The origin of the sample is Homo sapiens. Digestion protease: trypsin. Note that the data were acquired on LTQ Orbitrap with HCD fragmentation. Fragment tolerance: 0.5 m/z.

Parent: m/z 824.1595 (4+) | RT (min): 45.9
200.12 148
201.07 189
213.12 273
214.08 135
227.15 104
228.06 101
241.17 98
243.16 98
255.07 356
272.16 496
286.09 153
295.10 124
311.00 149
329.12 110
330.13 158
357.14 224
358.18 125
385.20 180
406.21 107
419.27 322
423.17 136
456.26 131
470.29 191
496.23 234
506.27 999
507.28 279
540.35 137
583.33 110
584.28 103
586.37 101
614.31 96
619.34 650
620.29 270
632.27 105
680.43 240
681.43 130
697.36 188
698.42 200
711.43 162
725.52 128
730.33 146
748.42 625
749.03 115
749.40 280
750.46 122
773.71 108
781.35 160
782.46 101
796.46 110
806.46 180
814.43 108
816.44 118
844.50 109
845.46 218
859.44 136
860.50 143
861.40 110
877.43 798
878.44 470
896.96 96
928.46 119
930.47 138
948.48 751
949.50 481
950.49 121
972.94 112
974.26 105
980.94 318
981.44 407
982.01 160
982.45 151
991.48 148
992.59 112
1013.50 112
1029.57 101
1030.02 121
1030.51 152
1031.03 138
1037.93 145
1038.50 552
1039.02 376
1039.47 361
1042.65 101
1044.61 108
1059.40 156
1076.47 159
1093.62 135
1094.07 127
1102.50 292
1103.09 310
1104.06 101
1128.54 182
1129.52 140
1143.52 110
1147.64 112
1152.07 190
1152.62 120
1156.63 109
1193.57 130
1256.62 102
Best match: IVGDLAQFM(+15.99)VQN(+0.98)GLSRAEAEAQAEELSFPR
Estimated confidence: fairly confident
Elemental formula: C142H225N39O49S
Precursor error: +1.7 ppm
Bonds covered: 18 of 29
Protein: Pyruvate carboxylase, mitochondrial (PC, P11498)
Location: 913-942
Species: Homo sapiens
Order not shown by the fragments: I1-V2, G3-D4, L5-Q7, G13-E18, A19-E20, P29-R30
Matched peaks: 272.16 -> y2 | 419.27 -> y3 | 506.27 -> y4 | 619.34 -> y5 | 748.42 -> y6 | 877.43 -> y7 | 948.48 -> y8 | 1076.47 -> y9 | 1147.64 -> y10 | 981.44 -> y18(2+) | 1038.50 -> y19(2+) | 1102.50 -> y20(2+) | 1152.07 -> y21(2+) | 213.12 -> b2 | 385.20 -> b4 | 697.36 -> b7 | 844.50 -> b8 | 991.48 -> b9 | 974.26 -> b18(2+) | 859.44 -> y7-H2O | 930.47 -> y8-H2O | 470.29 -> a5 | 816.44 -> a8 | 507.28 -> y4+i | 620.29 -> y5+i | 878.44 -> y7+i | 949.50 -> y8+i | 992.59 -> b9+i